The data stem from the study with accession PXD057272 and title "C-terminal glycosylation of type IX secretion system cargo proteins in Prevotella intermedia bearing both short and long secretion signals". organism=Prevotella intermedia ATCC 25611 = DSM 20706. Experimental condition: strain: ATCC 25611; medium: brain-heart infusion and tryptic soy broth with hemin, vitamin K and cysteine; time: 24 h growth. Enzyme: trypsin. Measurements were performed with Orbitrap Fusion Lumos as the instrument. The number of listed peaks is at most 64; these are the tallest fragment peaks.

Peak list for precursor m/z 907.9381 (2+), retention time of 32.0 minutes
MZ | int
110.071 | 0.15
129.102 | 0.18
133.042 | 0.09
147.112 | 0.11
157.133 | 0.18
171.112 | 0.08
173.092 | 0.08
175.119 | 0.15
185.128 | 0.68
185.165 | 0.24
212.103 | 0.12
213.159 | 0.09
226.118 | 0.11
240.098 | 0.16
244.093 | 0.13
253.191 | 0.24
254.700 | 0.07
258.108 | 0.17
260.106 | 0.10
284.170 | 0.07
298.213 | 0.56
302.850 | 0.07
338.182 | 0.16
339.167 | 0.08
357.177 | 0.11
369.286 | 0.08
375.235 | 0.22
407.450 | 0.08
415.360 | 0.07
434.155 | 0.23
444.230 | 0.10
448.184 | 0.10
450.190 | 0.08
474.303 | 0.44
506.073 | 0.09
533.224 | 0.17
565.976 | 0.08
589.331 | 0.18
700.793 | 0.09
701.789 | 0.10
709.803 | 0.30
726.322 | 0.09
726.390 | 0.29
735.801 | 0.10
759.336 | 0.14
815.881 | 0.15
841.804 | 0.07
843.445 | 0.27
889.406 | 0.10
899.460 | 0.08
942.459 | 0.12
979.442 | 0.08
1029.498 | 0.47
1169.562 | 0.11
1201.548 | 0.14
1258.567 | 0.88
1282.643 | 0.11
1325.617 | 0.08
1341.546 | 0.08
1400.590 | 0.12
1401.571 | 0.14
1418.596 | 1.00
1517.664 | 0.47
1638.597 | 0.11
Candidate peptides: {"IAIVC(+57.02)GGDSSEHDVSLR": "confident, 99%"}
PTMs: carbamidomethylation on C5 | Elemental formula: C74H123N23O28S | Theoretical neutral mass: 1813.8629 Da | Intensity explained: 63% | Bond coverage: 12 of 16 | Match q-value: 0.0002 | Species: Prevotella intermedia | Observed mass: 1813.862 Da
Identified fragments:
m/z 175.119: y1
m/z 375.235: y3
m/z 474.303: y4
m/z 589.331: y5
m/z 726.390: y6
m/z 942.459: y8
m/z 1029.498: y9
m/z 1201.548: y11
m/z 1258.567: y12
m/z 1418.596: y13
m/z 709.803: y13 2+
m/z 1517.664: y14
m/z 759.336: y14 2+
m/z 815.881: y15 2+
m/z 185.128: b2
m/z 298.213: b3
m/z 1400.590: y13-H2O
m/z 1401.571: y13-NH3
m/z 700.793: y13-H2O 2+
m/z 157.133: a2
m/z 185.165: internal-IV-CO
m/z 213.159: internal-IV
m/z 260.106: internal-VC(+57.02)
m/z 444.230: internal-AIVC(+57.02)
m/z 110.071: Imm-H
m/z 133.042: Imm-C(cam)